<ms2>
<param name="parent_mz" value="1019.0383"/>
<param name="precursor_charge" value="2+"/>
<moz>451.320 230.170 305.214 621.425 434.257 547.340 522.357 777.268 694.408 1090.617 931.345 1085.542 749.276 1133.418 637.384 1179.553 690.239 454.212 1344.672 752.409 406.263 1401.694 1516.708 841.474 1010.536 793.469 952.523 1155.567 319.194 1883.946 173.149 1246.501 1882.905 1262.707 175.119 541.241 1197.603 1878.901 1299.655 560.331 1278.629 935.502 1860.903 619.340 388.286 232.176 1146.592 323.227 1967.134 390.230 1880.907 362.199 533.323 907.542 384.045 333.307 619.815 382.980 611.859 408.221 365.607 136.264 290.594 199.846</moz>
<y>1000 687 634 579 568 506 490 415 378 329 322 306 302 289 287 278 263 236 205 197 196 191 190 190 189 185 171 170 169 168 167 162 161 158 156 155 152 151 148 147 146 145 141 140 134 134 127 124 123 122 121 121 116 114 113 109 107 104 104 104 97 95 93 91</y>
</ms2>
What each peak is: 451.320 y1, 522.357 y2, 637.384 y3, 752.409 y4, 952.523 y6, 434.257 b1, 547.340 b2, 694.408 b3, 841.474 b4, 1085.542 b6, 935.502 y6-NH3, 406.263 a1, 305.214 tag ion
Candidate sequences:
- (tmtpro)-ELFFEDSIDDAK(tmtpro) | 99%
Matched intensity: 35%
Taxon: Mus musculus

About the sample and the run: Source species: Mus musculus. Sample details: strain: C57BL/6J; genotype: wild type; mixed in run: ages 6, 15, 24 and 30 months. The digesting enzyme was trypsin. The instrument used was Orbitrap Fusion Lumos.